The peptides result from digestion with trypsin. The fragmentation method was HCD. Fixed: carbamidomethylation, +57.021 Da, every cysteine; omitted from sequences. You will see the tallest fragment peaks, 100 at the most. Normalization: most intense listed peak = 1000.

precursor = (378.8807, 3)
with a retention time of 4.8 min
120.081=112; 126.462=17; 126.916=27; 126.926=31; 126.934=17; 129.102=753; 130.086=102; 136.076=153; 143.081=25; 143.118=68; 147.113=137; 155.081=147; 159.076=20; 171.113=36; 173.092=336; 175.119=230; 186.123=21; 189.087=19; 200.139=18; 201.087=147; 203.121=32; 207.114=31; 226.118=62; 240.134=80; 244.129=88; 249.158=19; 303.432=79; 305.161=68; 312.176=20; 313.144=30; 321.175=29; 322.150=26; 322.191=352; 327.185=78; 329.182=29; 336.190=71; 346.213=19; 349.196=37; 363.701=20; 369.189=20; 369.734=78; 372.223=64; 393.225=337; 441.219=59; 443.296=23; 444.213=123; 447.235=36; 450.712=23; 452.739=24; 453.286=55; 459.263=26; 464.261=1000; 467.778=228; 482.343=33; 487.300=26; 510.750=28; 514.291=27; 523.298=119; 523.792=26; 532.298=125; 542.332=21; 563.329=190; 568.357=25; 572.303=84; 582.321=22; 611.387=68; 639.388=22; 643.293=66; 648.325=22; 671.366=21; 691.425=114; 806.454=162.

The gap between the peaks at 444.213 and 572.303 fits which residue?
The gap amounts to 128.090; the matching residue is lysine (K) at residue mass 128.095.

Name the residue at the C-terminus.
The residue is arginine (R).

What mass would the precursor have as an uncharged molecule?
1133.620 Da; that is (m/z − 1.00728) times 3.

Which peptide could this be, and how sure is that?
{"AEKDKVAAFR": "secure"}

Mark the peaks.
175.12 [y1], 322.19 [y2], 393.23 [y3], 464.26 [y4], 563.33 [y5], 691.43 [y6], 346.21 [y6^2], 806.45 [y7], 467.78 [y8^2], 532.30 [y9^2], 201.09 [b2], 329.18 [b3], 444.21 [b4], 572.30 [b5], 671.37 [b6], 336.19 [b6^2], 305.16 [y2-NH3], 447.24 [y4-NH3], 459.26 [y8-NH3^2], 523.30 [y9-H2O^2], 523.79 [y9-NH3^2], 327.19 [b6-H2O^2], 173.09 [a2], 143.08 [internal AA], 143.12 [internal VA-CO], 171.11 [internal VA], 244.13 [internal KD], 372.22 [internal KDK], 120.08 [imm. F]